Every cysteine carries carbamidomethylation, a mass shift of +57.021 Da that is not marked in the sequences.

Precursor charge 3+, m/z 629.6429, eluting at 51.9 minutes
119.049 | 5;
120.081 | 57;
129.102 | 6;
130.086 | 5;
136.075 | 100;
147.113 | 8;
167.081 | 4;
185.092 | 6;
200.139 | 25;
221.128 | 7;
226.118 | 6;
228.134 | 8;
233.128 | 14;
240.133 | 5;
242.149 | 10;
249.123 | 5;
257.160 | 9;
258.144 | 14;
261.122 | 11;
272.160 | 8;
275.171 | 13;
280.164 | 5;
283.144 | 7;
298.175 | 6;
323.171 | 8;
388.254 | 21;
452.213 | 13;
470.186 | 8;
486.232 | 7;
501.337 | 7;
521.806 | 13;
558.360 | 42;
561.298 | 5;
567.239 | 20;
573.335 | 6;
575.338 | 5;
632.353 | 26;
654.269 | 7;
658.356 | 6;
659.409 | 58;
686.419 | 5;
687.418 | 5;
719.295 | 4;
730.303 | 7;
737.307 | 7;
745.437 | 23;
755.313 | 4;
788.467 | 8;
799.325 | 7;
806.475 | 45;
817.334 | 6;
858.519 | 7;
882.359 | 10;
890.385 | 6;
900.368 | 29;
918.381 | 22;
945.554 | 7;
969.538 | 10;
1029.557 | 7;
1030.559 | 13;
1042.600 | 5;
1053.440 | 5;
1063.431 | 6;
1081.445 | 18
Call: YPPQEDSTYFTGILQK, probability 98%
Modifications: none
Molecular formula: C87H127N19O28
Error: -1.5 ppm
Taxon: Homo sapiens
Annotated peaks: immonium F at 120.081, y1-H2O+ at 129.102, y1-NH3+ at 130.086, immonium Y at 136.075, y1+ at 147.113, int(FT-CO) at 221.128, int(PQ) at 226.118, a2+ at 233.128, int(LQ) at 242.149, int(FT) at 249.123, y2-H2O+ at 257.160, y2-NH3+ at 258.144, b2+ at 261.122, int(TGI) at 272.160, y2+ at 275.171, int(PPQ) at 323.171, y3+ at 388.254, int(PPQE) at 452.213, int(PQED) at 470.186, b4+ at 486.232, y4+ at 501.337, y5+ at 558.360, int(PPQED) at 567.239, int(PPQEDS) at 654.269, y6+ at 659.409, b6+ at 730.303, y7-H2O+ at 788.467, b7-H2O+ at 799.325, y7+ at 806.475, b7+ at 817.334, a8+ at 890.385, b8-H2O+ at 900.368, b8+ at 918.381, y8+ at 969.538, b9-H2O+ at 1063.431, b9+ at 1081.445

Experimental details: Sample from Homo sapiens. Ion dissociation was performed by HCD.